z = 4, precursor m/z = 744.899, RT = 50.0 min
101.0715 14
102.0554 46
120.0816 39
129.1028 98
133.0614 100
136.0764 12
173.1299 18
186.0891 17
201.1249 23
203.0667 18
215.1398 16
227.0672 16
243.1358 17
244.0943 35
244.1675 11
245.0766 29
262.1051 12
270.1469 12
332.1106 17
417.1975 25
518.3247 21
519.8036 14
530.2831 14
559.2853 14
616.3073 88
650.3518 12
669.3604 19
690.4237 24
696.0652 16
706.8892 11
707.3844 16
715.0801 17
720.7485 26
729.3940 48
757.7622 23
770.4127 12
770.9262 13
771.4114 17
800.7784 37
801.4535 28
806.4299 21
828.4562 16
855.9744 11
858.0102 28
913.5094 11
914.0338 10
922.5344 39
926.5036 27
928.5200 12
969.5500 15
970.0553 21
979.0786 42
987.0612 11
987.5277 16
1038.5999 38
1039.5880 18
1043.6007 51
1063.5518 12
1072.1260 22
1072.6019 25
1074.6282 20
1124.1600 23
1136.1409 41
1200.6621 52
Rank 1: SSLEILKNKAEKFLLELEGQELSDEN (very likely)
Molecular formula: C130H214N32O47 | Bond coverage: 11 of 25 | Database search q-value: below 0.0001 | Source protein: DNA-directed RNA polymerase subunit Rpo3 (rpoD, Q6LXM8) | Organism: Methanococcus maripaludis | Observed mass: 2975.567 Da | Residues the ladder does not order: S1-E4, L6-L15, L22-D24
Identified fragments: 101.07: imm. Q, 102.06: imm. E, 120.08: imm. F, 133.06: y1, 186.09: internal-GQ, 203.07: internal-SD, 215.14: internal-LE-CO, 243.14: internal-LE, 244.09: y2-H2O, 245.08: y2-NH3, 262.11: y2, 270.15: b3-H2O, 332.11: internal-SDE, 417.20: b4, 530.28: b5, 696.07: b18 3+, 715.08: b19 3+, 757.76: b20 3+, 800.78: b21 3+, 858.01: b15 2+, 922.53: b16 2+, 979.08: b17 2+, 1043.60: b18 2+, 1136.14: b20 2+, 1200.66: b21 2+
Further peaks fit a co-eluting peptide: SLKDAAKDLEEVLQAVKVPLVIGGSGNPK/4 at m/z 744.68, with 201.12: b2, 244.17: y2, 559.29: y6, 616.31: y7, 729.39: y8, 828.46: y9, 1038.60: y11

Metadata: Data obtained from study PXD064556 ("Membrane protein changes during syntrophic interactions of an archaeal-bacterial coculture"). Organisms in this study: Nitratidesulfovibrio vulgaris str. Hildenborough and Methanococcus maripaludis S2. Recorded for this sample: material: whole cells; medium: CCMA medium, anaerobic, 37 °C; time: stationary phase. Digested with trypsin. Tandem mass spectra were obtained on Orbitrap Exploris 480 by means of HCD fragmentation.